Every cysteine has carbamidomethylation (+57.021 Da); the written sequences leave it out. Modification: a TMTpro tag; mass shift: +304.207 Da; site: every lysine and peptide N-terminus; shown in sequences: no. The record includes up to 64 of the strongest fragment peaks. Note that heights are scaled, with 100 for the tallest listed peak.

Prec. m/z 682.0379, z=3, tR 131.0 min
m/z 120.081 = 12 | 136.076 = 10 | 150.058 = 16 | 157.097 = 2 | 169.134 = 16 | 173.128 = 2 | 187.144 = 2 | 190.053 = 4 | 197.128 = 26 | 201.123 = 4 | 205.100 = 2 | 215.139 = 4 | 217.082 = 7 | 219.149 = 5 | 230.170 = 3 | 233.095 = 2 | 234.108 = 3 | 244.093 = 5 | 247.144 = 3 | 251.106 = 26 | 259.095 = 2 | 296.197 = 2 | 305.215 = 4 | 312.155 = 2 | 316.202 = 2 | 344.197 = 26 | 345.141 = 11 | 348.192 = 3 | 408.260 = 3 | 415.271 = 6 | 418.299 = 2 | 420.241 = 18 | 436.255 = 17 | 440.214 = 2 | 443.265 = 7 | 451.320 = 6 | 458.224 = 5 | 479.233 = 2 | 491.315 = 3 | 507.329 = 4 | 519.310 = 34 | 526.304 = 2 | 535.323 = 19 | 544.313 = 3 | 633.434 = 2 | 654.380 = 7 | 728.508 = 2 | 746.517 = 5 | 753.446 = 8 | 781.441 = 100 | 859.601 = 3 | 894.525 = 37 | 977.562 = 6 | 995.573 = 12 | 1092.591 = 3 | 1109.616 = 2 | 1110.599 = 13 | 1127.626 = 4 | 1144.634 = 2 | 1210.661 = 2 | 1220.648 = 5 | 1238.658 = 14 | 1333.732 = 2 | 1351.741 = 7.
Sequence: DVYVITDQIPVFVTM (very high, 99%)
Modifications: only the fixed ones
Formula: C89[13C]7H151N17[15N]2O27S
Theoretical neutral mass: 2043.0923 Da
Error: -0.2 ppm
Share of listed intensity explained: 82%
Bonds covered: 10 of 14
From protein: Transmembrane glycoprotein NMB (Gpnmb, Q99P91)
Measured neutral mass: 2043.092 Da
Specificity: one end was not made by the enzyme
Order taken from the database: Y3-V4, P10-V13
Fragment matches: [(150.06, "y1"), (251.11, "y2"), (420.24, "b1"), (519.31, "b2"), (781.44, "b4"), (894.53, "b5"), (995.57, "b6"), (1110.60, "b7"), (1238.66, "b8"), (1351.74, "b9"), (233.10, "y2-H2O"), (479.23, "y4-H2O"), (977.56, "b6-H2O"), (1092.59, "b7-H2O"), (1220.65, "b8-H2O"), (1333.73, "b9-H2O"), (491.32, "a2"), (654.38, "a3"), (753.45, "a4"), (1210.66, "a8"), (169.13, "int(PV-CO)"), (173.13, "int(VT-CO)"), (187.14, "int(IT-CO)"), (197.13, "int(PV)"), (201.12, "int(VT)"), (215.14, "int(IT)"), (217.08, "int(TD)"), (219.15, "int(VF-CO)"), (244.09, "int(DQ)"), (247.14, "int(VF)"), (344.20, "int(PVF)"), (345.14, "int(TDQ)"), (348.19, "int(FVT)"), (443.27, "int(PVFV)"), (458.22, "int(ITDQ)"), (544.31, "int(PVFVT)"), (120.08, "imm(F)"), (136.08, "imm(Y)"), (305.22, "whole tag")]

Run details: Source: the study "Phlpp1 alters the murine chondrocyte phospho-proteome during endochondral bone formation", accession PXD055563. Sampled organism(s): Mus musculus. Sample conditions: material: chondrocytes; extract: total protein (unenriched); fraction: 07. enzyme=trypsin. The measurements were made on Orbitrap Fusion Lumos.